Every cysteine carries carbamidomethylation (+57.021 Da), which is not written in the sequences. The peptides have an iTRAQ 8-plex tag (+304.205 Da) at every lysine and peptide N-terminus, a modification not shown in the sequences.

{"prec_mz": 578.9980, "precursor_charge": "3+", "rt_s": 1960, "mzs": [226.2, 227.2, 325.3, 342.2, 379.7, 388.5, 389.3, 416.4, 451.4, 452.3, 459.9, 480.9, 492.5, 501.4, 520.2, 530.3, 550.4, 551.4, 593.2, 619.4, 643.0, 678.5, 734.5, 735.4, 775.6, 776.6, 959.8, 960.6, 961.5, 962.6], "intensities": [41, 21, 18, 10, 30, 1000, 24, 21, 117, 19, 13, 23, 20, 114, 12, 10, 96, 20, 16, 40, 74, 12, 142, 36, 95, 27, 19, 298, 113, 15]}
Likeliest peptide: GSAVDPEPQVK - high
PTMs: only the fixed ones; Elemental formula: C62[13C]14H127N19[15N]2O24; Calculated monoisotopic mass: 1733.9773 Da; Error: -3.0 ppm; Source protein: Heterochromatin protein 1-binding protein 3 (Hp1bp3, Q6P747); Protein positions: 246-256; Order not shown by the fragments: G1-V4
Annotation: 226.2: y(1)++; 388.5: y(4)++; 416.4: b(6)++; 451.4: y(1); 452.3: y(1) isotope; 480.9: b(7)++; 501.4: y(6)++; 550.4: y(2); 551.4: y(2) isotope; 619.4: b(4); 643.0: b(10)++; 678.5: y(3); 734.5: b(5); 735.4: b(5) isotope; 775.6: y(4); 776.6: y(4) isotope; 960.6: b(7); 961.5: b(7) isotope

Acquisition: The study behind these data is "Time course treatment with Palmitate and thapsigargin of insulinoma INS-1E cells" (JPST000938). In terms of species, the sample is from Rattus rattus. Proteins were digested with trypsin. Setup: LTQ Orbitrap Velos, CID. Expect fragment mass errors of up to 0.5 m/z.